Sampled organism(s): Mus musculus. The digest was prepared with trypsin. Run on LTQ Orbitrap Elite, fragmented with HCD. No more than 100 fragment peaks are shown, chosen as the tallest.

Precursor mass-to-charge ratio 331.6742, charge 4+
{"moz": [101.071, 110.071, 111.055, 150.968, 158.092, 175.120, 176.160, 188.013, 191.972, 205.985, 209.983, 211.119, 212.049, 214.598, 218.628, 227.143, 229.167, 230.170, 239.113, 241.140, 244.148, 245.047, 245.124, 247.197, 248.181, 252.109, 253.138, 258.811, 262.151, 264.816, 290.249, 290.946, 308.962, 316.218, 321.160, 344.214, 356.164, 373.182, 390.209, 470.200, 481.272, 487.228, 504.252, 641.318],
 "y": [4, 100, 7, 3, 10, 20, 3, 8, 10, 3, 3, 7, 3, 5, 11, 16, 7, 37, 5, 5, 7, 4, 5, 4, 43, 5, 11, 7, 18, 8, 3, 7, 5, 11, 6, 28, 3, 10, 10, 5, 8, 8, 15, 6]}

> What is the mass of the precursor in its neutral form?
With 1.00728 as the proton mass, (m/z − 1.00728) × 4 = 1322.668 Da.

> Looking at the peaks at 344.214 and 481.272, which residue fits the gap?
The gap equals 137.058 and corresponds to histidine (H), which has a residue mass of 137.059.

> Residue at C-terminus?
Arginine (R).

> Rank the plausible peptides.
(+229.16)-NHTTHNQSR
Match confidence: firm
Alternatives: none in contention

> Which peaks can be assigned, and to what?
y1 (175.120) | y2 (262.151) | y3 (390.209) | y4 (504.252) | y5 (641.318) | y5^2+ (321.160) | b1 (344.214) | b2 (481.272) | b2^2+ (241.140) | y1-17 (158.092) | y2-17 (245.124) | y3-17 (373.182) | y4-17 (487.228) | a1 (316.218) | internal HT-28 (211.119) | internal HT (239.113) | internal HN (252.109) | Imm-Q (101.071) | Imm-H (110.071) | tag ion (230.170)

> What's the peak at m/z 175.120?
The signal at m/z 175.120 is annotated y1: the last residue (R), charge 1+.